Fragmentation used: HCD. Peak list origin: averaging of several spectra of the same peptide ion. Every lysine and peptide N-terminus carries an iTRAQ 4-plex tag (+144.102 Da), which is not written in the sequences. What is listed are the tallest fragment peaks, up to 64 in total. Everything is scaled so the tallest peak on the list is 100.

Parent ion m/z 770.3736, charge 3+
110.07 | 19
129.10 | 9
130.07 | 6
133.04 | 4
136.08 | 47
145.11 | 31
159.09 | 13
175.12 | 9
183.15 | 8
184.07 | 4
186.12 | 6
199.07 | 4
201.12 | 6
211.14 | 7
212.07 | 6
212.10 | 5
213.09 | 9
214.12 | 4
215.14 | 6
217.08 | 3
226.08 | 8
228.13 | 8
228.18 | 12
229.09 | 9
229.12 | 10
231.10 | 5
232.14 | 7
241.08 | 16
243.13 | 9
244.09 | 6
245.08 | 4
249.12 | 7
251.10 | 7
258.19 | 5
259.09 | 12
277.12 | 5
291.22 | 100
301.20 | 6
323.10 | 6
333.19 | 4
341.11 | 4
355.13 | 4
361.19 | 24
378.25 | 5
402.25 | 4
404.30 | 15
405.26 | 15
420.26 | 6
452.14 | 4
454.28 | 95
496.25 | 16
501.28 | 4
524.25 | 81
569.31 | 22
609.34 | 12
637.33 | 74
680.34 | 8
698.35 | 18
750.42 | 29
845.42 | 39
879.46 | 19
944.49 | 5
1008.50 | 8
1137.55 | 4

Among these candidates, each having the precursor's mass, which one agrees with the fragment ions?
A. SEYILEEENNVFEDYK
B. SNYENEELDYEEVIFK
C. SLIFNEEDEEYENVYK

Option A. For the b and y ions, the match counts are 14 for A, 2 for B and 3 for C.

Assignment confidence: 0.99
Peak identities: 136.08 [imm(Y)] | 145.11 [tag ion] | 186.12 [internal NV-CO] | 214.12 [internal NV] | 215.14 [internal LE-CO] | 217.08 [internal ED-CO] | 226.08 [internal EN-H2O] | 229.09 [internal NN] | 231.10 [internal EE-CO] | 232.14 [b1] | 241.08 [internal EE-H2O] | 243.13 [internal LE] | 244.09 [internal EN] | 245.08 [internal ED] | 249.12 [internal FE-CO] | 259.09 [internal EE] | 277.12 [internal FE] | 291.22 [y1] | 333.19 [a2] | 361.19 [b2] | 454.28 [y2] | 496.25 [a3] | 524.25 [b3] | 569.31 [y3] | 609.34 [a4] | 637.33 [b4] | 680.34 [y4-H2O] | 698.35 [y4] | 750.42 [b5] | 845.42 [y5] | 879.46 [b6] | 944.49 [y6] | 1008.50 [b7] | 1137.55 [b8]